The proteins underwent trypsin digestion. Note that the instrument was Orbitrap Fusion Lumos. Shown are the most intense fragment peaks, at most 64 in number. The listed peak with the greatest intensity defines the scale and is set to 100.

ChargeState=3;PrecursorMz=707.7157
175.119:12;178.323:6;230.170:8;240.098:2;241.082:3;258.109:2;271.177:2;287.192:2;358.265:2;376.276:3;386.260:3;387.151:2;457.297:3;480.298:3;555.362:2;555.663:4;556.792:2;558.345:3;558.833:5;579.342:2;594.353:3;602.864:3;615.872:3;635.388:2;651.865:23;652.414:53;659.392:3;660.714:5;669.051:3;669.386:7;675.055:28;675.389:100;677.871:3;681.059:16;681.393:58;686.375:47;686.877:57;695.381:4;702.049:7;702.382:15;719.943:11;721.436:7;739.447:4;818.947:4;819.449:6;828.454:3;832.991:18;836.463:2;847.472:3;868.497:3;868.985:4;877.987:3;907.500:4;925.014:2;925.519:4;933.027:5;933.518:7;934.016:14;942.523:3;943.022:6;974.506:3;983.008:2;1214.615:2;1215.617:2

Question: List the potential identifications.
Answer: [TMT6plex]-GVATTTSLRADS[Phospho]PPAVIR (99%)

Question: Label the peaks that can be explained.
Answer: 175.119 [y(1)] | 230.170 [cleaved tag] | 271.177 [y(2)-17] | 287.192 [b(1)] | 358.265 [a(2)] | 386.260 [b(2)] | 457.297 [b(3)] | 555.362 [y(5)] | 558.345 [b(4)] | 558.833 [b(9)^2+] | 594.353 [b(10)^2+] | 635.388 [y(6)-17] | 651.865 [b(11)^2+] | 652.414 [y(6)] | 659.392 [b(5)] | 675.055 [precursor-98^3+] | 686.375 [b(12)-98^2+] | 686.877 [b(12)-98^2+ M+1] | 721.436 [y(7)-98] | 818.947 [b(15)-98^2+] | 819.449 [y(16)-98^2+] | 836.463 [y(8)-98] | 847.472 [b(7)] | 868.985 [y(17)-98^2+] | 907.500 [y(9)-98] | 925.014 [b(17)-98^2+] | 925.519 [b(17)-98^2+ M+1]